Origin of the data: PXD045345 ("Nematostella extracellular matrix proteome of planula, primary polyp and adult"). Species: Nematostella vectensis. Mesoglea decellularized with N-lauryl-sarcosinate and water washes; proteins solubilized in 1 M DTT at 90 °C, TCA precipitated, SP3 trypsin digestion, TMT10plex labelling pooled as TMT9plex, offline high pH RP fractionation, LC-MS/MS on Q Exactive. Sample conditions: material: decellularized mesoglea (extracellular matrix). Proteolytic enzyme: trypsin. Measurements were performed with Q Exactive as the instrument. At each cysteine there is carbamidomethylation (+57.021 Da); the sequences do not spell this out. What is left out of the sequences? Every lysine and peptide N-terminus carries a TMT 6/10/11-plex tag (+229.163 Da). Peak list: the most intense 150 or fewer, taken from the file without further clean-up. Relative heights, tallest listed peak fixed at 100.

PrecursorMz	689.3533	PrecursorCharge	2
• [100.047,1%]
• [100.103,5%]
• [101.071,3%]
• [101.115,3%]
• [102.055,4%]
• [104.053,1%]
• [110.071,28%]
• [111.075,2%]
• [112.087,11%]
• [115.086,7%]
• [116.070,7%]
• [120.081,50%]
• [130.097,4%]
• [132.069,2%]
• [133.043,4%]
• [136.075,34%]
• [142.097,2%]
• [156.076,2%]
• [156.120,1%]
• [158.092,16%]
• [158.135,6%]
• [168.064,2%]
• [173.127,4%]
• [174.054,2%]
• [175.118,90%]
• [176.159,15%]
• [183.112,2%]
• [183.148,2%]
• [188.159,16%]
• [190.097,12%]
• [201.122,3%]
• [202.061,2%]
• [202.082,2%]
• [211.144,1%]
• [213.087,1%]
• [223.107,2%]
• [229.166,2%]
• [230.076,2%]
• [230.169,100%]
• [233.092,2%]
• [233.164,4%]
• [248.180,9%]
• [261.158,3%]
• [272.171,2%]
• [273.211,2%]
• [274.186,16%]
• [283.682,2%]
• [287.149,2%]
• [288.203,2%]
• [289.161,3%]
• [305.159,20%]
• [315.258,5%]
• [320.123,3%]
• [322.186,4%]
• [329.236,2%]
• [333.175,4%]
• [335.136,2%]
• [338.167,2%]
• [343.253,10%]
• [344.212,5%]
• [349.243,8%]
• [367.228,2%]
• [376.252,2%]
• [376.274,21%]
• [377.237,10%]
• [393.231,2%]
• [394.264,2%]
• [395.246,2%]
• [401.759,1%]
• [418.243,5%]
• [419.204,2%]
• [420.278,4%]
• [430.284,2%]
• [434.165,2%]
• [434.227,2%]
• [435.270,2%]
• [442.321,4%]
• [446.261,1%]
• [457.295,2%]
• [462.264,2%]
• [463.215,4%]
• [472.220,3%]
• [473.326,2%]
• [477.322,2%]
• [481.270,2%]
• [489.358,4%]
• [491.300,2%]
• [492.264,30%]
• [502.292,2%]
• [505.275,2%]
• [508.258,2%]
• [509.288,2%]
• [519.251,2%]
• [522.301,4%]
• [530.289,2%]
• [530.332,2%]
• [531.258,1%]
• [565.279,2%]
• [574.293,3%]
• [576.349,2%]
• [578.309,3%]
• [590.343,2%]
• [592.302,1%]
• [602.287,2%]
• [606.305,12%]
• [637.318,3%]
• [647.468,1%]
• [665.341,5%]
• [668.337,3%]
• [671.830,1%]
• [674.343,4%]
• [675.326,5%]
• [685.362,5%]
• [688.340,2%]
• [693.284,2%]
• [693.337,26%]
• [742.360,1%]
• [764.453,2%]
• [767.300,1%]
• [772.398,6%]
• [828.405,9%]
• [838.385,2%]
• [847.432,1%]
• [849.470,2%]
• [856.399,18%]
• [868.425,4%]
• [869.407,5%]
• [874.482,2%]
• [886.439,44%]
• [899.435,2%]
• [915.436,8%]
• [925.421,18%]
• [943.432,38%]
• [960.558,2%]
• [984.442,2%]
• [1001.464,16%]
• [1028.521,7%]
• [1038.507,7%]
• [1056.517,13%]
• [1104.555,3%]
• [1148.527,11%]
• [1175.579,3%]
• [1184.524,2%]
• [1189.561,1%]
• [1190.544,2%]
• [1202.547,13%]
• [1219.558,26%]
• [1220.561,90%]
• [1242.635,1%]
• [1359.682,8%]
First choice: FDNSYSLFR - 0.99
PTMs: only the fixed ones | Elemental formula: C61[13C]4H93N14[15N]O18 | Precursor error: -0.5 ppm | Explained intensity: 57% | Backbone bonds with an ion: 8 of 8 | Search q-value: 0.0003 | Protein: GOLD domain-containing protein (NEMVEDRAFT_v1g111502, A7SAW2) | Measured neutral mass: 1376.692 Da | Residues the ladder does not order: none
Fragment annotation: 175.118 = y1+, 322.186 = y2+, 435.270 = y3+, 522.301 = y4+, 685.362 = y5+, 772.398 = y6+, 886.439 = y7+, 1001.464 = y8+, 377.237 = b1+, 492.264 = b2+, 606.305 = b3+, 693.337 = b4+, 856.399 = b5+, 943.432 = b6+, 1056.517 = b7+, 158.092 = y1-NH3+, 305.159 = y2-NH3+, 418.243 = y3-NH3+, 505.275 = y4-NH3+, 668.337 = y5-NH3+, 868.425 = y7-H2O+, 869.407 = y7-NH3+, 984.442 = y8-NH3+, 675.326 = b4-H2O+, 838.385 = b5-H2O+, 925.421 = b6-H2O+, 1038.507 = b7-H2O+, 349.243 = a1+, 578.309 = a3+, 665.341 = a4+, 828.405 = a5+, 915.436 = a6+, 1028.521 = a7+, 173.127 = internal SL-CO, 183.112 = internal SL-H2O, 201.122 = internal SL, 202.082 = internal NS, 230.076 = internal DN, 233.164 = internal LF-CO, 261.158 = internal LF, 112.087 = Imm-R-NH3, 120.081 = Imm-F, 136.075 = Imm-Y, 230.169 = whole tag